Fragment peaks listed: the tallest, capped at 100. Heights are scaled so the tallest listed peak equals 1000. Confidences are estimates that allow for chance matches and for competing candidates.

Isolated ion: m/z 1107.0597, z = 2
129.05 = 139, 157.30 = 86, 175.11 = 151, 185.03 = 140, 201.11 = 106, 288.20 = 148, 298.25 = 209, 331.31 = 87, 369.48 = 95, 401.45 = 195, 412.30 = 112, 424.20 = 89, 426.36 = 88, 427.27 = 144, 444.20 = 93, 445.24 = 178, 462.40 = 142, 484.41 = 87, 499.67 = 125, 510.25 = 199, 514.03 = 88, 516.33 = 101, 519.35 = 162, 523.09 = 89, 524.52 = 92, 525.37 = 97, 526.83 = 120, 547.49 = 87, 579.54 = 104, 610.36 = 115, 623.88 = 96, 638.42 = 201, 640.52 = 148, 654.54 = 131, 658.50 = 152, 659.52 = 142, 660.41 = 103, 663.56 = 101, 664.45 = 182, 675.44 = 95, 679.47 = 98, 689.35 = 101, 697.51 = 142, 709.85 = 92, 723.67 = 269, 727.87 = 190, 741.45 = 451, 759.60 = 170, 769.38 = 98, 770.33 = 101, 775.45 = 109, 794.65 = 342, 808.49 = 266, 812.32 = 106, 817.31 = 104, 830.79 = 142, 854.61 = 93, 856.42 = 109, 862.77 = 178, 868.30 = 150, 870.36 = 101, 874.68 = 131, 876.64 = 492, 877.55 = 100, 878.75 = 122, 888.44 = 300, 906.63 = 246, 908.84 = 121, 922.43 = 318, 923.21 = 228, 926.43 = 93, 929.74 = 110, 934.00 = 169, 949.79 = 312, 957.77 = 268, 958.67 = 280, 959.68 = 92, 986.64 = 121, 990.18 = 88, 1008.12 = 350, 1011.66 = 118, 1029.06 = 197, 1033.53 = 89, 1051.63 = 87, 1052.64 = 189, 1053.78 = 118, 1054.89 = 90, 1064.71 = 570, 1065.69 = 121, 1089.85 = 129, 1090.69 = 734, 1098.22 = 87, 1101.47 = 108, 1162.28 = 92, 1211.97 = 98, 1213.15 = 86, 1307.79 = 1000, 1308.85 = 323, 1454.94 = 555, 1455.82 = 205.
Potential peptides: {"TESGSPTVFPAESEPGPAALLR": "very high"}
Modified residues: none
Elemental formula: C97H153N25O34
Mass error: +1.7 ppm
Intensity explained: 29%
Bonds covered: 10 of 21
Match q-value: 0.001
Organism: Methylorubrum extorquens
Observed mass: 2212.105 Da
Interpreted peaks: 1307.79 (y13); 1454.94 (y14); 876.64 (y17++); 741.45 (b8-H2O); 794.65 (y8); 1308.85 (y13 isotope); 906.63 (b9 or y9-NH3); 1455.82 (y14 isotope); 401.45 (y3); 759.60 (b8); 175.11 (y1); 288.20 (y2); 640.52 (y6); 697.51 (y7); 462.40 (b5); 654.54 (y13++); 660.41 (b7); 1098.22 (parent-H2O++)

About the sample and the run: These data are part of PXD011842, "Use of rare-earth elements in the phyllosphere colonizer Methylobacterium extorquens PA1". Biological source: Methylorubrum extorquens PA1. Experimental condition: strain: PA1; material: bacterial cells. Protease used: trypsin. Spectra from Orbitrap Fusion, fragmentation method HCD. Expect fragment mass errors of up to 0.5 m/z.